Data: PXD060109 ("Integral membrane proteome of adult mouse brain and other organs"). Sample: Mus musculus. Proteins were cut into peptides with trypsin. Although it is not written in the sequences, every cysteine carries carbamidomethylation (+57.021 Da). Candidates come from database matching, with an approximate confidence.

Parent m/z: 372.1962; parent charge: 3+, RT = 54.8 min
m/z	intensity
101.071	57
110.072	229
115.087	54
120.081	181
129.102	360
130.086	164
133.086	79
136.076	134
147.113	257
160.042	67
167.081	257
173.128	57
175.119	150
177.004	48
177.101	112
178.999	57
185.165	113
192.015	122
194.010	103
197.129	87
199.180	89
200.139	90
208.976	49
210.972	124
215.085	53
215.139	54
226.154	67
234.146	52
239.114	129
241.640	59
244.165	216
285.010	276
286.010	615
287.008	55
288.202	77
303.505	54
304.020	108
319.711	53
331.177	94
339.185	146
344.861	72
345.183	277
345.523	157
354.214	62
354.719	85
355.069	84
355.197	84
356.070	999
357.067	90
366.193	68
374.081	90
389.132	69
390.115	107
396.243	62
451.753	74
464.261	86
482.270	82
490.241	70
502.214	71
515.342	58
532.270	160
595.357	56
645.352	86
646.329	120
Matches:
1. QMM[Oxidation]LIHTPK, likely
2. QM[Oxidation]MLIHTPK, long shot
Positional isomers that this scan does not fully resolve.
Observed mass: 1113.567 Da
Peak annotations, taking the likeliest candidate:
a1 101.071
imm(H) 110.072
y1-H2O 129.102
y1-NH3 130.086
y1 147.113
y2-H2O 226.154
y4^2+ 241.640
y2 244.165
y6^2+ 354.719
prec-H2O^3+ 366.193
b3-H2O 389.132
b3-NH3 390.115
y4-H2O 464.261
y4 482.270
b4-H2O 502.214
y5 595.357